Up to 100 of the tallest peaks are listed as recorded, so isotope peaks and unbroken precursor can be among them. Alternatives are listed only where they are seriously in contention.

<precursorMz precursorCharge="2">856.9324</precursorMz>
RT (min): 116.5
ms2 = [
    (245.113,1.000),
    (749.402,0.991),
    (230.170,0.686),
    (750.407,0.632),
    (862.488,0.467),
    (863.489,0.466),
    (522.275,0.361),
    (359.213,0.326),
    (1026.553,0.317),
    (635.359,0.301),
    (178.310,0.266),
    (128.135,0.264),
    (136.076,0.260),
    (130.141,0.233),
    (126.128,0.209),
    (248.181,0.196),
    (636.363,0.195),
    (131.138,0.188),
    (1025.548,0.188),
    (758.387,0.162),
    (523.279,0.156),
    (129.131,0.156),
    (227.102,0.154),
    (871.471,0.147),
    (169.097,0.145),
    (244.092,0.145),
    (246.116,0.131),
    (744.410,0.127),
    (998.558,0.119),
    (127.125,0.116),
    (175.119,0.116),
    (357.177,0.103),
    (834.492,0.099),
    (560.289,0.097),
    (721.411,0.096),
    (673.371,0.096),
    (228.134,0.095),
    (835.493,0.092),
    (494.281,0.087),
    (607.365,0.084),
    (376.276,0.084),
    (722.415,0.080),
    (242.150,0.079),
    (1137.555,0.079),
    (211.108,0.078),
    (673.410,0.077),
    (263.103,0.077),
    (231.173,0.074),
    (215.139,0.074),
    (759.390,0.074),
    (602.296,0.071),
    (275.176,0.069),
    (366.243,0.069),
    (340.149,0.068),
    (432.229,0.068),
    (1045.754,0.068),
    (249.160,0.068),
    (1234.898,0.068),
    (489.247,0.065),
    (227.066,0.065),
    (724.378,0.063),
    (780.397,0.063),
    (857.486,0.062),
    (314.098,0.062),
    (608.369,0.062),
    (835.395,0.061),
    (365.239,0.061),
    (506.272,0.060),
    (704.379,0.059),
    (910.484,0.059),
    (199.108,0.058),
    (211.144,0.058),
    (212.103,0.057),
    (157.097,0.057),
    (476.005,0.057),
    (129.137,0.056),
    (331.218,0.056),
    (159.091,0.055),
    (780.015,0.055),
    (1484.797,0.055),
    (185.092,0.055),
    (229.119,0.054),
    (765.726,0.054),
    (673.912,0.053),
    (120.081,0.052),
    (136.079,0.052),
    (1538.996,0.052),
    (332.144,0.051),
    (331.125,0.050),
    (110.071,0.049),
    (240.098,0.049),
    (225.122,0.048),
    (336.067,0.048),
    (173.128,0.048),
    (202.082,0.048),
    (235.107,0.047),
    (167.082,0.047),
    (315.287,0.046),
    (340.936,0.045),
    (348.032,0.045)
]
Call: (tmt)-EYLNLYLQDSPE 0.99
Modified residues: a TMT 6/10/11-plex tag on the N-terminus
Molecular formula: C75[13C]4H118N15[15N]O26
Precursor error: -0.3 ppm
Explained intensity: 62%
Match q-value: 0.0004
Observed mass: 1711.850 Da
Cleavage: one end was not made by the enzyme
Fragment assignments: 126.128 -> tag reporter | 127.125 -> tag reporter | 128.135 -> tag reporter | 129.131 -> tag reporter | 129.137 -> tag reporter | 130.141 -> tag reporter | 131.138 -> tag reporter | 136.076 -> imm(Y) | 227.102 -> y2-H2O | 230.170 -> tag ion | 231.173 -> tag ion M+1 | 245.113 -> y2 | 246.116 -> y2 M+1 | 331.125 -> internal-QDS | 331.218 -> a1 | 332.144 -> y3 | 357.177 -> internal-LQD | 359.213 -> b1 | 494.281 -> a2 | 522.275 -> b2 | 523.279 -> b2 M+1 | 607.365 -> a3 | 608.369 -> a3 M+1 | 635.359 -> b3 | 636.363 -> b3 M+1 | 721.411 -> a4 | 722.415 -> a4 M+1 | 749.402 -> b4 | 750.407 -> b4 M+1 | 834.492 -> a5 | 835.493 -> a5 M+1 | 862.488 -> b5 | 863.489 -> b5 M+1 | 1025.548 -> b6

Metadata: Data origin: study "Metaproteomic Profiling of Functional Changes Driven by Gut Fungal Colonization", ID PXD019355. Sample: Mus musculus. Recorded for this sample: material: jejunal tissue. Protein cleavage by trypsin. Instrument used: Orbitrap Fusion Lumos. Fragmentation used: HCD.